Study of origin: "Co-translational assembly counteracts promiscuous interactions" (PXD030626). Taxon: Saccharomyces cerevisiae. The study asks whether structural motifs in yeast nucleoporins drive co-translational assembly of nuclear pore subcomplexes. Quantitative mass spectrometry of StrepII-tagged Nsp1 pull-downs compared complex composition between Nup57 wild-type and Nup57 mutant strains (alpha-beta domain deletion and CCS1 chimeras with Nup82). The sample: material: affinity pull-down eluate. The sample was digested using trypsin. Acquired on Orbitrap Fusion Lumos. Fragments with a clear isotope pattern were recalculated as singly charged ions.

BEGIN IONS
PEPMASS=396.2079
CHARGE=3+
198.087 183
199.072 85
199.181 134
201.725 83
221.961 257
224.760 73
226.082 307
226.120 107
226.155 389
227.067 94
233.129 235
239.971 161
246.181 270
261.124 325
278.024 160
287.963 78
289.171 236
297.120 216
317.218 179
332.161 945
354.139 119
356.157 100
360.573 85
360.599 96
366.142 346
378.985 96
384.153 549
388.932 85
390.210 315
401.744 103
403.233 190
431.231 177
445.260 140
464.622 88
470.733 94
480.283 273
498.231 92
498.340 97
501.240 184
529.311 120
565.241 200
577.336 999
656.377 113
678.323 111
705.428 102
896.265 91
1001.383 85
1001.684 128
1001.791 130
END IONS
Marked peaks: 246.18 y2 | 317.22 y3 | 480.28 y4 | 577.34 y5 | 289.17 y5^2 | 705.43 y6 | 401.74 y7^2 | 445.26 y8^2 | 227.07 b2 | 199.07 a2 | 332.16 internal PYA | 431.23 internal PYAV | 656.38 internal PKPYAV
Proposed peptide: (-17.03)-QDASPKPYAVK - confident
Modifications: cyclisation to pyroglutamate on the N-terminus | Calculated monoisotopic mass: 1185.6030 Da | Share of listed intensity explained: 38% | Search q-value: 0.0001 | Order not fixed by the main ion series: Q1-D2, V10-K11